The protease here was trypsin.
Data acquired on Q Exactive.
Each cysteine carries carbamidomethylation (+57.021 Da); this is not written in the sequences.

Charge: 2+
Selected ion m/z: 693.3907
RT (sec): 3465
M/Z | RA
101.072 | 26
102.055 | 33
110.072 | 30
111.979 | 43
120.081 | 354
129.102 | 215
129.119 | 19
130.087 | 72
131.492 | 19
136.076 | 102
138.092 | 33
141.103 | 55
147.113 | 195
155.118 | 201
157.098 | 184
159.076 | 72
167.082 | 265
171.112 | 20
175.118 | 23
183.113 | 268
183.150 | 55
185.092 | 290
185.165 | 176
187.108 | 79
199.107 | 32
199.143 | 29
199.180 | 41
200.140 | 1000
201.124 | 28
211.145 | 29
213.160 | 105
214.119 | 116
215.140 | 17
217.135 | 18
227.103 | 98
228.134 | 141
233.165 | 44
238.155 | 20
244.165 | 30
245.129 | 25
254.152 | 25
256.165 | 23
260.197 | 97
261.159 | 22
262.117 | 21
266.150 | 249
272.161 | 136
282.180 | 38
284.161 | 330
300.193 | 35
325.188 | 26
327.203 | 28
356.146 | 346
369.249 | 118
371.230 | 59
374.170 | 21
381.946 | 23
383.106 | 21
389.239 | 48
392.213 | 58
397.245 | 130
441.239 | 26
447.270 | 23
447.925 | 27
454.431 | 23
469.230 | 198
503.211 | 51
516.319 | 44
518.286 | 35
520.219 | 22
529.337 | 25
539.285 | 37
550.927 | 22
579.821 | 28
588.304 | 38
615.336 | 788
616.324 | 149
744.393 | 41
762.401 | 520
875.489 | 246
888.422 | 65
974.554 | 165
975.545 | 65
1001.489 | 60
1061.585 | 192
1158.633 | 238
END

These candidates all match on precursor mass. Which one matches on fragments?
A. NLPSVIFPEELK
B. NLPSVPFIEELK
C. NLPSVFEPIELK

(A)

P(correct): 0.99
Peak assignments: 102.06 -> imm. E | 120.08 -> imm. F | 129.10 -> y1-H2O | 130.09 -> y1-NH3 | 147.11 -> y1 | 157.10 -> internal-PS-CO | 167.08 -> internal-PS-H2O | 183.15 -> internal-LP-CO | 185.09 -> internal-PS | 185.17 -> internal-VI-CO | 187.11 -> internal-SV | 199.11 -> internal-PE-CO | 200.14 -> a2 | 211.15 -> internal-LP | 213.16 -> internal-VI | 217.14 -> internal-FP-CO | 227.10 -> internal-PE | 228.13 -> b2 | 233.17 -> internal-IF-CO | 245.13 -> internal-FP | 260.20 -> y2 | 261.16 -> internal-IF | 266.15 -> internal-PSV-H2O | 282.18 -> internal-SVI-H2O | 284.16 -> internal-PSV | 300.19 -> internal-SVI | 325.19 -> b3 | 356.15 -> internal-PEE | 371.23 -> y3-H2O | 374.17 -> internal-FPE | 389.24 -> y3 | 397.25 -> internal-LPSV | 469.23 -> internal-PEEL | 503.21 -> internal-FPEE | 518.29 -> y4 | 579.82 -> y10²⁺ | 615.34 -> y5 | 744.39 -> y6-H2O | 762.40 -> y6 | 875.49 -> y7 | 974.55 -> y8 | 1061.59 -> y9 | 1158.63 -> y10